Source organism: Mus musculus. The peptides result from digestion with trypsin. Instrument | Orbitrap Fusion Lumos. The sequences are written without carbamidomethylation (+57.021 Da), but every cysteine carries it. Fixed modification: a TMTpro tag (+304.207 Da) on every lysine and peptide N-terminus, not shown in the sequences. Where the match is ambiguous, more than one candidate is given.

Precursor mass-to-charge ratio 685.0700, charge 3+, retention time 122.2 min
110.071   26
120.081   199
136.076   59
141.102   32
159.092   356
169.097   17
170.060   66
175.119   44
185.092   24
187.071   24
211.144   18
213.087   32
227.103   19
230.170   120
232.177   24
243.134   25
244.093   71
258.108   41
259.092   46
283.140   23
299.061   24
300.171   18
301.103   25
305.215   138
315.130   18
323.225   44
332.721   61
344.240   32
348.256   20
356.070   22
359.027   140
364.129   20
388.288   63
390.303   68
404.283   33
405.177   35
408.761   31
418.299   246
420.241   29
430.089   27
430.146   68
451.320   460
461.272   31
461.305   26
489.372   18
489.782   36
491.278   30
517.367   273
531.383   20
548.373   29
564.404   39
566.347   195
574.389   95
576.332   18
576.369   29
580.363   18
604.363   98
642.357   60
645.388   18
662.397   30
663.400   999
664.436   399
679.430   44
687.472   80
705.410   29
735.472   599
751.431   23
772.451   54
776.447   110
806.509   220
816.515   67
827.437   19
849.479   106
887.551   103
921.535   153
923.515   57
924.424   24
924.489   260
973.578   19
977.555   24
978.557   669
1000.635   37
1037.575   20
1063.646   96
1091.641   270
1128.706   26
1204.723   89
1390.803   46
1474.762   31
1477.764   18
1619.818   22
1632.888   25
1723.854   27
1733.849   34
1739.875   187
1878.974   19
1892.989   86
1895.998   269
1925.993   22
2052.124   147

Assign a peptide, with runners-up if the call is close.
IVFAADGLLWPDK - firm, 99%

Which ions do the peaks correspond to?
ion	m/z
y1	451.320
y2	566.347
y3	663.400
y4	849.479
b1	418.299
b2	517.367
b3	664.436
b4	735.472
b5	806.509
b6	921.535
b7	978.557
b8	1091.641
b9	1204.723
b10	1390.803
y3-18	645.388
a1	390.303
a2	489.372
a8	1063.646
internal PD-28	185.092
internal AD	187.071
internal PD	213.087
internal ADG	244.093
internal AAD	258.108
internal LW	300.171
internal AADG	315.130
internal FAAD	405.177
Imm-F	120.081
Imm-W	159.092
cleaved tag	305.215

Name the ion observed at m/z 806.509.
The ion observed at m/z 806.509 is b5. It represents the first 5 residues (IVFAA), charge 1+.